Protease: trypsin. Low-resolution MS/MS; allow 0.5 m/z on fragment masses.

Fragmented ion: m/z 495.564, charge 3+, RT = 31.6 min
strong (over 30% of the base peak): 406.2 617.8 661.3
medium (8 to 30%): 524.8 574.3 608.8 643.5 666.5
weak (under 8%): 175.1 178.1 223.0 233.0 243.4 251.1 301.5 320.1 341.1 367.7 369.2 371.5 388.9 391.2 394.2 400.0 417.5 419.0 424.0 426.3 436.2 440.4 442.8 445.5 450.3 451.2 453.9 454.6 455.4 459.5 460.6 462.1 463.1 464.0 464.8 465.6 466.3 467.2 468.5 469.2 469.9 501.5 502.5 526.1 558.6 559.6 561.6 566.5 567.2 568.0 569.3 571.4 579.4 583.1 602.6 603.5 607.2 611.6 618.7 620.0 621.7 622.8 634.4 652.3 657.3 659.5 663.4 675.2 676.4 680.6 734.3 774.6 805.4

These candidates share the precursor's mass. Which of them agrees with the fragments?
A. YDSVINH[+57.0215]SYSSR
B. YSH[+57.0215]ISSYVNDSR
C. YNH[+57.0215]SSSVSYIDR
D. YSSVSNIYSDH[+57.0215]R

Candidate D, YSSVSNIYSDH[+57.0215]R.

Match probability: 85%
Fragment annotation: [(223.0, "a2"), (233.0, "b2-H2O"), (251.1, "b2"), (524.8, "y8 2+"), (571.4, "y4"), (574.3, "y9 2+"), (608.8, "y10-H2O 2+"), (617.8, "y10 2+"), (652.3, "y11-H2O 2+"), (661.3, "y11 2+"), (734.3, "y5")]